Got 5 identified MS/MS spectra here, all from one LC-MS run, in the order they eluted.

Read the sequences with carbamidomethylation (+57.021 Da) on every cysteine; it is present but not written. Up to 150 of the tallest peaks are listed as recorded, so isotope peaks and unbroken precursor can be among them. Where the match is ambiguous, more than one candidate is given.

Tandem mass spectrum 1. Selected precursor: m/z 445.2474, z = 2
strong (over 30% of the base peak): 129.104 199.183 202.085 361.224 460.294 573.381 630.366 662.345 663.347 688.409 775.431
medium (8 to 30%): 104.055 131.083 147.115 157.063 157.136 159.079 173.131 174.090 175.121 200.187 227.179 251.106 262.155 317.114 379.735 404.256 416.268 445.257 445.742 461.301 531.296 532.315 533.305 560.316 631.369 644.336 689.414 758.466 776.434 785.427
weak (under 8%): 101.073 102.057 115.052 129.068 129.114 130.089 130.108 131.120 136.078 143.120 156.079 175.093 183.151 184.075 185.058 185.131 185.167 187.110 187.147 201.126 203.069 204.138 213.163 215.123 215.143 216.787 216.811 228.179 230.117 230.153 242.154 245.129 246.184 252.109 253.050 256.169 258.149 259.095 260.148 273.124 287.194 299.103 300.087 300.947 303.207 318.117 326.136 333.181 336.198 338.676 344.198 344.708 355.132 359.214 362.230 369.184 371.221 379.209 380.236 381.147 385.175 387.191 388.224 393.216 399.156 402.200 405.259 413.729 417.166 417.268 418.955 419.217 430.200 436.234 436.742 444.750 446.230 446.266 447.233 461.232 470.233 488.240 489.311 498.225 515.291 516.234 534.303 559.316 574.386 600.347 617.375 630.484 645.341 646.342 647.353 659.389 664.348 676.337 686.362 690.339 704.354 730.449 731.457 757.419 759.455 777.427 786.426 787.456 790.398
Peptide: NSDIVVSR 0.99
Elemental formula: C36H64N12O14 | Mass error: +15.4 ppm | Measured neutral mass: 888.480 Da
Peak identities:
* 174.090 = a2
* 175.093 = a2 iso1
* 175.121 = y1
* 184.075 = b2-H2O
* 185.058 = b2-NH3
* 202.085 = b2
* 245.129 = y2-NH3
* 262.155 = y2
* 287.194 = y5++
* 299.103 = b3-H2O
* 300.087 = b3-NH3
* 317.114 = b3
* 318.117 = b3 iso1
* 336.198 = y6-NH3++
* 344.198 = y3-NH3
* 344.708 = y6++
* 361.224 = y3
* 362.230 = y3 iso1
* 388.224 = y7++
* 430.200 = b4
* 460.294 = y4
* 461.301 = y4 iso1
* 573.381 = y5
* 574.386 = y5 iso1
* 688.409 = y6
* 689.414 = y6 iso1

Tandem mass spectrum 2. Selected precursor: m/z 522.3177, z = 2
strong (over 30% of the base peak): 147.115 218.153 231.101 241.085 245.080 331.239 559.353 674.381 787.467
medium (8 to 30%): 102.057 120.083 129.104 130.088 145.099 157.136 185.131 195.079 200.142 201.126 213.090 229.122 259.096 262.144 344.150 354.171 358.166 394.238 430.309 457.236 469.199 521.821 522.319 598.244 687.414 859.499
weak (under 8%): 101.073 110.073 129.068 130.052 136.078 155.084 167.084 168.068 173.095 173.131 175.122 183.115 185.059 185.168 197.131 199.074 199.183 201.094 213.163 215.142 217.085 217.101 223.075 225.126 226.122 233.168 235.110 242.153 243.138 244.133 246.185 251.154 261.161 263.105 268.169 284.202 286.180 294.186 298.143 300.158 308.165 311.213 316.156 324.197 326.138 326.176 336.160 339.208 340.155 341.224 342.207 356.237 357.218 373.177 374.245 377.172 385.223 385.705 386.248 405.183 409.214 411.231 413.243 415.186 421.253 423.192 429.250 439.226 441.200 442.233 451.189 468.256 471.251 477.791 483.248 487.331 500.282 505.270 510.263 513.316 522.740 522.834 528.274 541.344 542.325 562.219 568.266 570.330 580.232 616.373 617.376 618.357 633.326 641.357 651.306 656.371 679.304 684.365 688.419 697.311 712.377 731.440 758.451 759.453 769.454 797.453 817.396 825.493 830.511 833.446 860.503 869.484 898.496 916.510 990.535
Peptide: ALTAAELQVK 0.90
Elemental formula: C46H82N12O15 | Mass error: +17.8 ppm | Measured neutral mass: 1042.621 Da
Peak identities:
* 101.073 = immonium Q
* 102.057 = immonium E
* 129.104 = y1-H2O
* 130.088 = y1-NH3
* 147.115 = y1
* 157.136 = a2
* 185.131 = b2
* 246.185 = y2
* 268.169 = b3-H2O
* 286.180 = b3
* 339.208 = b4-H2O
* 356.237 = y3-H2O
* 357.218 = b4
* 374.245 = y3
* 421.253 = y8-H2O++
* 477.791 = y9-H2O++
* 487.331 = y4
* 513.316 = precursor-H2O++
* 522.319 = precursor++
* 616.373 = y5
* 617.376 = y5 iso1
* 687.414 = y6
* 688.419 = y6 iso1
* 758.451 = y7
* 759.453 = y7 iso1
* 859.499 = y8
* 860.503 = y8 iso1
Probable co-eluting peptide: EELDEVIAK (2+, m/z 523.28): y2 218.153, b2 259.096, y3 331.239, y4 430.309, y5 559.353, y6 674.381, y7 787.467, y8 916.510

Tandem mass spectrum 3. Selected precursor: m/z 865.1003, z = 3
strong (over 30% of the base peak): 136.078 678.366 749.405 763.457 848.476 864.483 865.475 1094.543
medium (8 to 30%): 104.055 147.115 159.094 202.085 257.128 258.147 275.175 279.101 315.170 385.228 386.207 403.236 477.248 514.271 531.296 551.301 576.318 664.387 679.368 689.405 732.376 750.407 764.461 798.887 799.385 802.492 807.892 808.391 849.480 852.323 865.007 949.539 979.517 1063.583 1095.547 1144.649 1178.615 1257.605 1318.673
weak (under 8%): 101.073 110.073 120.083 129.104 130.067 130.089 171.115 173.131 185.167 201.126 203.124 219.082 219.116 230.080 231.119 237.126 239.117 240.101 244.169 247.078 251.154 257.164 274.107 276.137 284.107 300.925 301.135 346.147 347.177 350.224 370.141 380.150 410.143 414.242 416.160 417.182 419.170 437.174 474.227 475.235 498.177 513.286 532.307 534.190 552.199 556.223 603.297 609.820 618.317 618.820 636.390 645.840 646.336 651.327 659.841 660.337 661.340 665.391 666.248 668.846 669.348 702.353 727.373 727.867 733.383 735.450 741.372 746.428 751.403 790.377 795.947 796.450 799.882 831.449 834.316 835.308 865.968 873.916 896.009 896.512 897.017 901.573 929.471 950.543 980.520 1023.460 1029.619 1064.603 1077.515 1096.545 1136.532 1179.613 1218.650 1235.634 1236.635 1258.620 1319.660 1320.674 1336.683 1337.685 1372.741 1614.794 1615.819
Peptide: SNLVHLVWNDGTYDMVAFQQQK 0.99
Elemental formula: C116H173N31O35S | Mass error: +13.9 ppm | Measured neutral mass: 2592.279 Da
Peak identities:
* 101.073 = immonium Q
* 104.055 = immonium M
* 110.073 = immonium H
* 120.083 = immonium F
* 129.104 = y1-H2O
* 130.089 = y1-NH3
* 136.078 = immonium Y
* 147.115 = y1
* 159.094 = immonium W
* 171.115 = internal-VA
* 202.085 = b2
* 203.124 = internal-MV-CO
* 219.082 = internal-DM-CO
* 219.116 = internal-AF
* 230.080 = internal-ND
* 231.119 = internal-MV
* 247.078 = internal-DM
* 251.154 = internal-HL
* 257.128 = internal-QQ
* 257.164 = y2-H2O
* 258.147 = y2-NH3
* 274.107 = internal-DGT
* 275.175 = y2
* 276.137 = internal-FQ
* 279.101 = internal-YD
* 301.135 = internal-WN
* 315.170 = b3
* 346.147 = internal-DMV
* 347.177 = internal-AFQ
* 350.224 = internal-LVH
* 380.150 = internal-TYD
* 385.228 = y3-H2O
* 386.207 = y3-NH3
* 403.236 = y3
* 410.143 = internal-YDM
* 414.242 = b4
* 416.160 = internal-WND
* 437.174 = internal-DGTY
* 475.235 = internal-AFQQ
* 513.286 = y4-H2O
* 514.271 = y4-NH3
* 531.296 = y4
* 551.301 = b5
* 618.317 = b11++
* 618.820 = b11++ iso1
* 636.390 = a6
* 659.841 = b12-H2O++
* 660.337 = b12-NH3++
* 661.340 = y5-NH3
* 664.387 = b6
* 665.391 = b6 iso1
* 668.846 = b12++
* 669.348 = b12++ iso1
* 678.366 = y5
* 679.368 = y5 iso1
* 732.376 = y6-NH3
* 733.383 = y6-NH3 iso1
* 741.372 = b13-H2O++
* 746.428 = b7-NH3
* 749.405 = y6
* 750.407 = y6 iso1
* 763.457 = b7
* 764.461 = b7 iso1
* 798.887 = b14-H2O++
* 799.385 = b14-H2O++ iso1
* 799.882 = b14-H2O++ iso2
* 807.892 = b14++
* 808.391 = b14++ iso1
* 831.449 = y7-NH3
* 848.476 = y7
* 849.480 = y7 iso1
* 949.539 = b8
* 950.543 = b8 iso1
* 979.517 = y8
* 980.520 = y8 iso1
* 1063.583 = b9
* 1077.515 = y9-NH3
* 1094.543 = y9
* 1095.547 = y9 iso1
* 1096.545 = y9 iso2
* 1178.615 = b10
* 1179.613 = b10 iso1
* 1235.634 = b11
* 1236.635 = b11 iso1
* 1257.605 = y10
* 1318.673 = b12-H2O
* 1319.660 = b12-NH3
* 1320.674 = b12-NH3 iso1
* 1336.683 = b12
* 1337.685 = b12 iso1
Probable co-eluting peptide: LSASDIDQVILVGGSTR (2+, m/z 865.98): b2 201.126, b5 474.227, y5 477.248, y6 576.318, y7 689.405, y8 802.492, b9 929.471, y10 1029.619, y11 1144.649

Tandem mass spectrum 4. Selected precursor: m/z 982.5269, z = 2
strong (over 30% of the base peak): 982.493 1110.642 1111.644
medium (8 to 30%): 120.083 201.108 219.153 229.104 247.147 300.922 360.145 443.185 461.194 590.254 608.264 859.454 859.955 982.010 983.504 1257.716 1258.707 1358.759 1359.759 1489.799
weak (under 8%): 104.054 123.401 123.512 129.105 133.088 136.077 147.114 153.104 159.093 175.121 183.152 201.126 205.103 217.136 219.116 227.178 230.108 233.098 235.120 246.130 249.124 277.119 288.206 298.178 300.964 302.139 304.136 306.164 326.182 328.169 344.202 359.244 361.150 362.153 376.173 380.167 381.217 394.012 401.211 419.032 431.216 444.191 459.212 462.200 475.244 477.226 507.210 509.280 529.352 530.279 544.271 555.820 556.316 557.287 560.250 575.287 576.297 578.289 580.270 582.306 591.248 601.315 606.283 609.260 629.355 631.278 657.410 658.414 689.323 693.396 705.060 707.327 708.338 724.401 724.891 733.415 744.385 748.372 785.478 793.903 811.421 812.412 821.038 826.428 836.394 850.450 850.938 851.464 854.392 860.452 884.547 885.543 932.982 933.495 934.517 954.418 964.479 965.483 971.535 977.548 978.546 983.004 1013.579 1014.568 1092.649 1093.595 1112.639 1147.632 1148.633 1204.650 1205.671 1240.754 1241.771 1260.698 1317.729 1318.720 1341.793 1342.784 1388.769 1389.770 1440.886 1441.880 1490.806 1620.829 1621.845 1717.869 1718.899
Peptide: VFPMMTFPEVQQGLALR 0.99
Elemental formula: C90H142N22O23S2 | Mass error: +16.9 ppm | Measured neutral mass: 1963.039 Da
Peak identities:
* 104.054 = immonium M
* 120.083 = immonium F
* 175.121 = y1
* 201.108 = internal-PM-CO
* 205.103 = internal-MT-CO
* 219.153 = a2
* 229.104 = internal-PM
* 230.108 = internal-PM iso1
* 233.098 = internal-MT
* 247.147 = b2
* 249.124 = internal-TF
* 288.206 = y2
* 344.202 = b3
* 359.244 = y3
* 360.145 = internal-PMM
* 361.150 = internal-PMM iso1
* 376.173 = internal-FPM
* 380.167 = internal-MTF
* 461.194 = internal-PMMT
* 462.200 = internal-PMMT iso1
* 475.244 = b4
* 529.352 = y5
* 555.820 = y10++
* 578.289 = a5
* 606.283 = b5
* 608.264 = internal-PMMTF
* 629.355 = y11++
* 657.410 = y6
* 658.414 = y6 iso1
* 689.323 = b6-H2O
* 707.327 = b6
* 785.478 = y7
* 836.394 = b7-H2O
* 850.450 = y15-H2O++
* 850.938 = y15-NH3++
* 854.392 = b7
* 859.454 = y15++
* 859.955 = y15++ iso1
* 860.452 = y15++ iso2
* 884.547 = y8
* 885.543 = y8 iso1
* 932.982 = y16++
* 1013.579 = y9
* 1092.649 = y10-H2O
* 1093.595 = y10-NH3
* 1110.642 = y10
* 1111.644 = y10 iso1
* 1112.639 = y10 iso2
* 1257.716 = y11
* 1358.759 = y12
* 1359.759 = y12 iso1
* 1489.799 = y13
* 1490.806 = y13 iso1
* 1620.829 = y14
* 1621.845 = y14 iso1
* 1717.869 = y15

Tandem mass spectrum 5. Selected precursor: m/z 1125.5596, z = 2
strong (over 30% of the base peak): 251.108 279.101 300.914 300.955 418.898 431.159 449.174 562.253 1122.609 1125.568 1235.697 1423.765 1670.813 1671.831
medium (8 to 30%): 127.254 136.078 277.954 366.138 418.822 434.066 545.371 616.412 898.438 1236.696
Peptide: DYSTISCGMIDDYLATLALK 0.90
Elemental formula: C98H156N22O34S2 | Mass error: +20.0 ppm | Measured neutral mass: 2249.105 Da
Peak identities:
* 136.078 = immonium Y
* 251.108 = a2
* 279.101 = b2
* 366.138 = b3
* 449.174 = b4-H2O
* 545.371 = y5
* 562.253 = b5-H2O
* 616.412 = y6
* 1122.609 = y10
* 1235.697 = y11
* 1236.696 = y11 iso1
* 1423.765 = y13
* 1670.813 = y15

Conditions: Conditions of this sample: material: bacterial cells; medium: meat simulation medium; time: exponential growth phase. enzyme=trypsin. Instrument: Q Exactive HF-X (fragmentation by HCD).